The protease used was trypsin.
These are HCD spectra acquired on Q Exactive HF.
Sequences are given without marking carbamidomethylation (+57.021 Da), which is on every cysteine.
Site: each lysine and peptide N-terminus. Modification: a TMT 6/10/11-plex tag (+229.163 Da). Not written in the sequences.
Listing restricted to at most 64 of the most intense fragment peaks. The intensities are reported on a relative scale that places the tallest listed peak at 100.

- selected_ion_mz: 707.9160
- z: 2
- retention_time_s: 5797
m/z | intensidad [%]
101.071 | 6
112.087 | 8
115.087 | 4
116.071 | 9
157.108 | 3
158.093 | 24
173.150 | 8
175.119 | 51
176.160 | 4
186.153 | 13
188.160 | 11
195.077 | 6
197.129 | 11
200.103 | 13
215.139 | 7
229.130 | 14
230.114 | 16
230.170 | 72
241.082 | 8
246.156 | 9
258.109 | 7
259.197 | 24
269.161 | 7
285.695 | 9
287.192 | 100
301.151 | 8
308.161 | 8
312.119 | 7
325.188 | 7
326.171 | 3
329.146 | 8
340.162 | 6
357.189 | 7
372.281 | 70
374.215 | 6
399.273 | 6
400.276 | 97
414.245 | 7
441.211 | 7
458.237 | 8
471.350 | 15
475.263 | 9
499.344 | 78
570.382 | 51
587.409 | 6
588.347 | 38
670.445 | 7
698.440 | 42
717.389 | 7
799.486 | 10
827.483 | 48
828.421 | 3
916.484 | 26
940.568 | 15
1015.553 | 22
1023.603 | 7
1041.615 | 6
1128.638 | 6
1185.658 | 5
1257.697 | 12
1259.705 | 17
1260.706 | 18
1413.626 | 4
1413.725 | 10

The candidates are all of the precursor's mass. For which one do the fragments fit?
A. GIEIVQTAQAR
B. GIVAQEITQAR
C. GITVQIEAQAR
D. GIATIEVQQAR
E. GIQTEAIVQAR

Selected: B, GIVAQEITQAR. Matched b and y fragment ions: 8 for A, 17 for B, 8 for C, 8 for D and 8 for E.

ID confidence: secure, 99%
Peaks accounted for:
Q immonium	101.07
R-NH3 immonium	112.09
y_1-H2O	157.11
y_1-NH3	158.09
y_1	175.12
int(IT-H2O)	197.13
int(AQ)	200.10
int(IT)	215.14
y_2-NH3	229.13
int(TQ)	230.11
whole tag	230.17
y_2	246.16
int(QE)	258.11
a_1	259.20
b_1	287.19
int(TQA)	301.15
int(AQE)	329.15
y_3-NH3	357.19
a_2	372.28
y_3	374.22
b_2	400.28
y_4-NH3	458.24
a_3	471.35
y_4	475.26
b_3	499.34
b_4	570.38
y_5	588.35
a_5	670.45
b_5	698.44
y_6	717.39
a_6	799.49
b_6	827.48
y_7-NH3	828.42
y_8	916.48
b_7	940.57
y_9	1015.55
b_8-H2O	1023.60
b_8	1041.62
y_10	1128.64